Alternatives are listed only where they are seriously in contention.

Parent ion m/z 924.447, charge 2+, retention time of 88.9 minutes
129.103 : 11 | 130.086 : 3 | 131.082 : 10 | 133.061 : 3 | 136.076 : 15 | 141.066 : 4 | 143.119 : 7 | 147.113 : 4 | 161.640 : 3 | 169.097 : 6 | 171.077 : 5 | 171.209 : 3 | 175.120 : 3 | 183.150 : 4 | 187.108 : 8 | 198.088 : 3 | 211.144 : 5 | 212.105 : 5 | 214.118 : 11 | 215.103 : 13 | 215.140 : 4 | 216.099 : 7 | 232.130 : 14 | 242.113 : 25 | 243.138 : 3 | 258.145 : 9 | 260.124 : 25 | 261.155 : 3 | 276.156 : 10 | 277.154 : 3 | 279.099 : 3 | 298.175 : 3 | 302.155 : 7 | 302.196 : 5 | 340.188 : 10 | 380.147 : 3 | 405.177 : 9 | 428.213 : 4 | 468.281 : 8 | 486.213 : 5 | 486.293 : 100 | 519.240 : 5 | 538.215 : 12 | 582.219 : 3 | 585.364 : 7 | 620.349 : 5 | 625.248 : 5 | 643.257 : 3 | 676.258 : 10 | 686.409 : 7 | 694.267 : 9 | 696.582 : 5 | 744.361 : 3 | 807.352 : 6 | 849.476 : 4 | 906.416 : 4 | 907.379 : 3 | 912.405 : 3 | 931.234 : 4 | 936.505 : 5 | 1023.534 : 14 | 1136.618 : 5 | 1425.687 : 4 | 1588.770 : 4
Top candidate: [+57.0215]-TTYDSSLSSYTVPLEK
Conf.: favoured
Fragment annotation:
486.293,y(4)
242.113,b(2)-H2O
260.124,b(2)
136.076,immonium Y
1023.534,y(9)
232.130,a(2)
538.215,b(4)
129.103,y(1)-H2O
131.082,a(1)
340.188,int. PLE
276.156,y(2)
405.177,b(3)-H2O
258.145,y(2)-H2O
694.267,b(6)-H2O
468.281,y(4)-H2O
686.409,y(6)
585.364,y(5)
807.352,b(7)-H2O
936.505,y(8)
625.248,b(5)
1136.618,y(10)
211.144,int. PL
1588.770,y(14)
183.150,int. PL-CO
849.476,y(7)
147.113,y(1)
912.405,b(8)
279.099,int. YD
298.175,int. TVP
130.086,y(1)-NH3
380.147,int. TYD

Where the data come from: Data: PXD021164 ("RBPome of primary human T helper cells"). Sample source (organism): Homo sapiens. Sample details: material: CD4+ T helper cells (TH0 culture); treatment: UV crosslinking; extract: oligo-dT RNA interactome capture eluate, RNase treated. Cleavage enzyme: trypsin. Spectra were acquired by HCD fragmentation; the instrument was Q Exactive HF.